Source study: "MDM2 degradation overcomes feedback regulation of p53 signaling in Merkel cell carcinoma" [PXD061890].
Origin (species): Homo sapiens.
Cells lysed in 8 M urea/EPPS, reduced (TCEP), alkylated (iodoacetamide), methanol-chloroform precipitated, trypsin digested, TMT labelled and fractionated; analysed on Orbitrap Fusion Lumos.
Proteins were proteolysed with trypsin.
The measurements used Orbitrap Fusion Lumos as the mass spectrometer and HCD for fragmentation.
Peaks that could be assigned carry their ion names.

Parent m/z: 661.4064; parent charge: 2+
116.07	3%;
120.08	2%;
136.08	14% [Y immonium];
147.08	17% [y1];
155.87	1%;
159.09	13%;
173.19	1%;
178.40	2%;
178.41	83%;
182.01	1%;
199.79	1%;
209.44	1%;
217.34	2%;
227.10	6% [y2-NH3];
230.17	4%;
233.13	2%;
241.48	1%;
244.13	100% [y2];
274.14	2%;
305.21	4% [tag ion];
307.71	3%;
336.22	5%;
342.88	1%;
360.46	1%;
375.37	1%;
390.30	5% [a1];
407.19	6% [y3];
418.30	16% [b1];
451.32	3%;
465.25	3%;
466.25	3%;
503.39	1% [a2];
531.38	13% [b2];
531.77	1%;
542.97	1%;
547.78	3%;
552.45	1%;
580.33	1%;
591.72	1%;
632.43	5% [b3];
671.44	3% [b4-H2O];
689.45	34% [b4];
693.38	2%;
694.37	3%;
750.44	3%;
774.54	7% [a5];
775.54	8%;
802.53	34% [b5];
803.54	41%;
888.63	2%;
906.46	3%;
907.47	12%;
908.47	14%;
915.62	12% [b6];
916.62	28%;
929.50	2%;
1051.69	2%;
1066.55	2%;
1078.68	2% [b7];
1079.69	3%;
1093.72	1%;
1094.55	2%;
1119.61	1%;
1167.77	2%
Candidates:
1. (tmtpro)-LITGIIYPQ 99%
Calculated mass: 1320.7978 Da; Matched intensity: 50%; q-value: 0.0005; Protein match: Calpain-7 (CAPN7, Q9Y6W3); Location: 310-318; Species: Homo sapiens; Neutral mass: 1320.798 Da